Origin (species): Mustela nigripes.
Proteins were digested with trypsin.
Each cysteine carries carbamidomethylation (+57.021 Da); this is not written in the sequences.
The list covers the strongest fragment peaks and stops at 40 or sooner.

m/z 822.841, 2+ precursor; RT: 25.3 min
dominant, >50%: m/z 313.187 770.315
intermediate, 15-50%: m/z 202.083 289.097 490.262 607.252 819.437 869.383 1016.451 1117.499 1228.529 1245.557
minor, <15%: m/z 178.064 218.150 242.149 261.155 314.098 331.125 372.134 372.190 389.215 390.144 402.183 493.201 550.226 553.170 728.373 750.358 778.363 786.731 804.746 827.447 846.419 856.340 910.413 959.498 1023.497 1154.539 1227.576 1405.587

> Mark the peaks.
m/z 261.155: y2+
m/z 389.215: y3+
m/z 490.262: y4+
m/z 910.413: y7+
m/z 1023.497: y8+
m/z 1154.539: y9+
m/z 202.083: b2+
m/z 331.125: b3+
m/z 372.190: y3-NH3+
m/z 846.419: y7-CH4SO+
m/z 959.498: y8-CH4SO+
m/z 314.098: b3-NH3+

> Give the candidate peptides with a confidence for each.
SNECMLCM(ox)LTQNK
Estimated confidence: 99%

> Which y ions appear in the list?
y2, y3, y4, y7, y8 and y9.

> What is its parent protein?
Double-headed protease inhibitor, submandibular gland (LOC101672856, A0A8U0SRW8, Mustela putorius), residues 83 to 95 (other genes whose proteins hold it: 2).